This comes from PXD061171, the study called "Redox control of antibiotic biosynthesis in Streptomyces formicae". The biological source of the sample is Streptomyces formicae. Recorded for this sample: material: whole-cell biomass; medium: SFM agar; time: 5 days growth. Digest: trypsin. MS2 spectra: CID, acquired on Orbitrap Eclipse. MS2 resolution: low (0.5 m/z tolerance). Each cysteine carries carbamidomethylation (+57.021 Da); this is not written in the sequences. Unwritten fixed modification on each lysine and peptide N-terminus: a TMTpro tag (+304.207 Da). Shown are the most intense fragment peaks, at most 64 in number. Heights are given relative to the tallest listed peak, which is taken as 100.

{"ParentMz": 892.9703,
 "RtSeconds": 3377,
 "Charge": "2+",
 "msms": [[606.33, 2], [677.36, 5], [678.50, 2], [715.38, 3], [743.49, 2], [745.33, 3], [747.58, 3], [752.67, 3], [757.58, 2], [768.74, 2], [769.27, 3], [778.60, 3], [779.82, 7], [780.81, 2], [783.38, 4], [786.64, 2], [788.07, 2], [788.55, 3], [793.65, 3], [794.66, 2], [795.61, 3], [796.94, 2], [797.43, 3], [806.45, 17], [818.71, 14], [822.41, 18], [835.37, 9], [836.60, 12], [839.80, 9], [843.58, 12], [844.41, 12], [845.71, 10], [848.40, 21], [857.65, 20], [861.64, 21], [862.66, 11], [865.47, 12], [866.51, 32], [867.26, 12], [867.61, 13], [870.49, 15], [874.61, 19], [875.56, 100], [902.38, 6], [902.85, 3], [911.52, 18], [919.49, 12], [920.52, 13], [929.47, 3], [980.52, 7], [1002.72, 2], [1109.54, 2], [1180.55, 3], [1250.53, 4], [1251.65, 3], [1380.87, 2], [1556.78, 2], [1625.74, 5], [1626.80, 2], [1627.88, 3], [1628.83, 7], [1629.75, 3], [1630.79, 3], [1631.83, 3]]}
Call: TEAAELPPAPEEAR
Confidence: highly likely, 90%
PTMs: only the fixed ones
Chemical formula: C71[13C]7H126N18[15N]2O27
Bond coverage: 6 of 13
Precursor neutral mass: 1783.926 Da
Residues the ladder does not order: T1-E2, P8-R14
Annotation: 606.33 b3 | 677.36 b4 | 678.50 b4 isotope | 769.27 y7 | 788.55 b5-H2O | 806.45 b5 | 848.40 y8-H2O | 866.51 y8 | 919.49 b6 | 1250.53 y12 | 1251.65 y12 isotope